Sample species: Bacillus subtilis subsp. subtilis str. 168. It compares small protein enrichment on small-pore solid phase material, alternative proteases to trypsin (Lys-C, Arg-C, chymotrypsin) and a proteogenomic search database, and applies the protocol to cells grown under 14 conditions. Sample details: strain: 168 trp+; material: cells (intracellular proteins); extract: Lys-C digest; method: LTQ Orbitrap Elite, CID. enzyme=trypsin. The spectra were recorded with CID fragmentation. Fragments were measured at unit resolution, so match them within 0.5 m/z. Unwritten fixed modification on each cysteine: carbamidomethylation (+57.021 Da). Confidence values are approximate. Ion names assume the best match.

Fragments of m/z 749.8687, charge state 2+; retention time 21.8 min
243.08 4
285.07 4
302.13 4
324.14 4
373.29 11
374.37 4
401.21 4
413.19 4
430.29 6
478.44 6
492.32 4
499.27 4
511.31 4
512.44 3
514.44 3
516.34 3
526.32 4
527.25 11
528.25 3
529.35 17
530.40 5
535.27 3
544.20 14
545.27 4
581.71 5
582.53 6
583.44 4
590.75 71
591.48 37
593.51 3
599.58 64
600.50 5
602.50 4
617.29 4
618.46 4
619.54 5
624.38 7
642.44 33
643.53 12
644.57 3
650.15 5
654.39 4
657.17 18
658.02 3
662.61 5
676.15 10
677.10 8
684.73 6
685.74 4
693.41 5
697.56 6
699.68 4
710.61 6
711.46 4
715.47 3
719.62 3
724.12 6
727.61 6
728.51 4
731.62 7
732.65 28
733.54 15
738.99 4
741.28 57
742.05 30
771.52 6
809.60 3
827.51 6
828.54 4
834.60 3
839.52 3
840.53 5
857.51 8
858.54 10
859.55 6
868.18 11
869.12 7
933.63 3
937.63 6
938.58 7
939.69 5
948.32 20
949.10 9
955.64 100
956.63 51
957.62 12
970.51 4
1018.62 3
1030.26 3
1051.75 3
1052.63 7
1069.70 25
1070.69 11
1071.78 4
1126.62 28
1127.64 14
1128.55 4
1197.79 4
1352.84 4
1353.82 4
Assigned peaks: b_2 = 302.13, y_3 = 373.29, y_3+i = 374.37, b_3-NH3 = 413.19, b_3 = 430.29, a_4 = 516.34, b_4-H2O = 526.32, b_4-NH3 = 527.25, b_4-NH3+i = 528.25, y_4 = 529.35, y_4+i = 530.40, b_4 = 544.20, b_4+i = 545.27, y_10(2+) = 599.58, y_5 = 642.44, y_5+i = 643.53, y_11(2+) = 657.17, p-H2O(2+) = 741.28, y_6 = 771.52, b_7 = 857.51, y_7 = 858.54, y_7+i = 859.55, y_8-H2O = 937.63, y_8-NH3 = 938.58, y_8-NH3+i = 939.69, y_8 = 955.64, y_8+i = 956.63, b_8 = 970.51, y_9-NH3 = 1052.63, y_9 = 1069.70, y_9+i = 1070.69, b_9 = 1126.62, b_9+i = 1127.64, y_10 = 1197.79
Best candidate: WDQNPSELRPEK - secure
Calculated monoisotopic mass: 1497.7212 Da | Precursor mass error: +1.1 ppm | Bond coverage: 9 of 11 | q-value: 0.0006 | Protein: 3-isopropylmalate dehydrogenase (leuB, P05645) | Taxon: Bacillus subtilis | Measured neutral mass: 1497.723 Da